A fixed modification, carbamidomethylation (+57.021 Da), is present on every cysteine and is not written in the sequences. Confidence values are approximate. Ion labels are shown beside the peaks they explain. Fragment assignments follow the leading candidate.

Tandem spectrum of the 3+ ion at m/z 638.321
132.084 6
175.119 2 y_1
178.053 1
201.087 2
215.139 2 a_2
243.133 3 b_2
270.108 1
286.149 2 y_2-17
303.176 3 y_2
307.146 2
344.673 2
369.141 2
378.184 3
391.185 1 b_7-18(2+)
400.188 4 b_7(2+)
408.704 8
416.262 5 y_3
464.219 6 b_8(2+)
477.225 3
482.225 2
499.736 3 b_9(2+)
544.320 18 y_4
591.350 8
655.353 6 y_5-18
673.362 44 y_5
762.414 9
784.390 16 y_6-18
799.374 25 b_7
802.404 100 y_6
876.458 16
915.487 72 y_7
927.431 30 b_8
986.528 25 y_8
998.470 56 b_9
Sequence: LEFHGSQQALEEQLQR (firm, 99%)
Modified residues: none; Formula: C82H129N25O28; Theoretical neutral mass: 1911.9439 Da; Backbone bonds with an ion: 10 of 15; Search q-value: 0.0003; Species: Homo sapiens; Neutral mass: 1911.941 Da; Cleavage: one end was not made by the enzyme

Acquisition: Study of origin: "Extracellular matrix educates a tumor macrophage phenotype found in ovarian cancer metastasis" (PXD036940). This one is from Homo sapiens. The study asks whether the tumor extracellular matrix directly educates tumor-associated macrophage phenotypes in ovarian cancer omental metastasis. Patient metastatic tissues were decellularized, and their ECM composition was profiled by ECM-focused proteomics; these profiles were grouped into ECM composition groups and related to disease score and immune cell counts. Monocytes were then cultured on the decellularized tissues. Recorded for this sample: clinical group: ovarian cancer metastasis; extract: ECM enrichment, urea solubilization, trypsin digest. enzyme=trypsin. MS instrument: Q Exactive.